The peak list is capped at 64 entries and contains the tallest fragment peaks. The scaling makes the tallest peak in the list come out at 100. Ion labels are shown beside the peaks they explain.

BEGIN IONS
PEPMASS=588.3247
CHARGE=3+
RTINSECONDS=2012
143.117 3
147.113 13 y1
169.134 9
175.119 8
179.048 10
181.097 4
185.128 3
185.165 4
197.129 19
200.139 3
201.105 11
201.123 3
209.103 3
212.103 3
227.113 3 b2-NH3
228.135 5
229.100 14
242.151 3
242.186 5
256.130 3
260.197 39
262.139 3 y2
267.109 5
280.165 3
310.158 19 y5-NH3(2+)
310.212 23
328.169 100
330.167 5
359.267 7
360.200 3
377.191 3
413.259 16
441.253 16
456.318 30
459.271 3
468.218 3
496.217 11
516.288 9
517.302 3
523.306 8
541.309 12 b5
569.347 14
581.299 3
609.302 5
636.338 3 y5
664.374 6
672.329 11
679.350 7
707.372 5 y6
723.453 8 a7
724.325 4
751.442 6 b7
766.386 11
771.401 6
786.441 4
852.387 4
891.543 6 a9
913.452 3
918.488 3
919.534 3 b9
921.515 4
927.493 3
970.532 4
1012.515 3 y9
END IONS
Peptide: SRPLSPLPAHALFNDK
Confidence in the match: 0.90
Modified residues: none
Molecular formula: C80H127N23O22
Monoisotopic mass: 1761.9526 Da
Error: -0.2 ppm
Explained intensity: 15%
Cleavages seen: 7 of 15
Species: Madurella mycetomatis
Specificity: one end was not made by the enzyme

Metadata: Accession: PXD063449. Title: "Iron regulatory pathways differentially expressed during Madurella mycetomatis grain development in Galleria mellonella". Material from Madurella mycetomatis was analysed. The sample: strain: MM55; material: mycelia; treatment: iron limitation; time: 7 days; medium: iron-deplete yeast nitrogen base with glucose and glutamine, pH 6.5; extract: SDS lysate, FASP tryptic digest. The digest was prepared with trypsin. Fragmentation by HCD; spectra measured on Q Exactive.